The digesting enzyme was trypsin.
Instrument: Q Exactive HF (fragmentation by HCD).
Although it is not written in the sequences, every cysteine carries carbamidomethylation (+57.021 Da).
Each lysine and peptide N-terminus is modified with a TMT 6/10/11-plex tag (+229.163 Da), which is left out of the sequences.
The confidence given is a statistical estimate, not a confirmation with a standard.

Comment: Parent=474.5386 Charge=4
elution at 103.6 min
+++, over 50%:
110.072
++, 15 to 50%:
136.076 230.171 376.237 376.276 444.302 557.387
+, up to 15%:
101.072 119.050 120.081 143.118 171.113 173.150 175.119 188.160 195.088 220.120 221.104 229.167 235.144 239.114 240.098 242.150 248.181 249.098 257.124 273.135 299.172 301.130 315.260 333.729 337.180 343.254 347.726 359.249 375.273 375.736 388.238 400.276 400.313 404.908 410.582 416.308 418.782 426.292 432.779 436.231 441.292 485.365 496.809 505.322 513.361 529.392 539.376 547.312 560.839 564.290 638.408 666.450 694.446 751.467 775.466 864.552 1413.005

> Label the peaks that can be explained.
376.276 [y1]; 638.408 [y3]; 775.466 [y4]; 388.238 [y4(2+)]; 343.254 [b1]; 444.302 [b2]; 557.387 [b3]; 694.446 [b4]; 347.726 [b4(2+)]; 751.467 [b5]; 376.237 [b5(2+)]; 864.552 [b6]; 432.779 [b6(2+)]; 496.809 [b7(2+)]; 560.839 [b8(2+)]; 359.249 [y1-NH3]; 426.292 [b2-H2O]; 539.376 [b3-H2O]; 315.260 [a1]; 416.308 [a2]; 529.392 [a3]; 666.450 [a4]; 143.118 [GL-CO internal]; 171.113 [GL internal]; 195.088 [HG internal]; 242.150 [LQ internal]; 257.124 [QQ internal]; 273.135 [HY-CO internal]; 299.172 [GLQ internal]; 301.130 [HY internal]; 436.231 [HGLQ internal]; 101.072 [Imm-Q]; 110.072 [Imm-H]; 136.076 [Imm-Y]; 230.171 [whole tag]

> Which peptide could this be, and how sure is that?
LTLHGLQQHYVK 99%

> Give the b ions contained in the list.
b1, b2, b3, b4, b5, b6, b7 and b8.